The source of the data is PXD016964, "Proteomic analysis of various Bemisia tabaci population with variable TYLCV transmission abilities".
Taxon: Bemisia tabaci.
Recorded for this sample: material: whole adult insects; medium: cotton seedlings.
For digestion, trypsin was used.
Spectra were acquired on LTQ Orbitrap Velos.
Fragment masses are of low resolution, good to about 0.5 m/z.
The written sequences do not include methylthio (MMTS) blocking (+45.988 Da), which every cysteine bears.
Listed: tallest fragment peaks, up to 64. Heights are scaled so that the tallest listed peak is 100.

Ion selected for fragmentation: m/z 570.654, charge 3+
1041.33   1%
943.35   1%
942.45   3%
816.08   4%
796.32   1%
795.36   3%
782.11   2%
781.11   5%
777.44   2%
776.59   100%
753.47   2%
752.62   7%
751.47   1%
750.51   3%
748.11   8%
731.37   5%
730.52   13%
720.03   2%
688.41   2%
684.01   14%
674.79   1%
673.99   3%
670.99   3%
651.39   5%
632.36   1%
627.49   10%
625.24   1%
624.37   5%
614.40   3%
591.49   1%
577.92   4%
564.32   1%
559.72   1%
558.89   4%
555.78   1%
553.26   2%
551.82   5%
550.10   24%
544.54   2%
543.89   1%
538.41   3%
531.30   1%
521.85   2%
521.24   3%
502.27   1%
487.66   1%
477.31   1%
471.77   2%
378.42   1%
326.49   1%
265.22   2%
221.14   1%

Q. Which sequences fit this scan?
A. GTGGALVLVFYDELKK
Posterior probability: 0.99

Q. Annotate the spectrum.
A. y14++ (776.59) | y11++ (684.01) | y10++ (627.49) | y13++ (748.11) | b8-H2O (651.39) | y15+++ (551.82) | y9++ (577.92) | b9-H2O (750.51) | y7 (942.45) | y5-H2O (614.40) | b7-H2O (538.41) | y8++ (521.24) | y6 (795.36) | y7++ (471.77) | y7 13C (943.35) | y6 13C (796.32) | b9-H2O 13C (751.47)

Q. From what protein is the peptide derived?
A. ADP/ATP translocase (BEMITA_LOCUS2571, A0A9P0A2T5), residues 294 to 309; the same sequence is also encoded elsewhere (other genes: 1).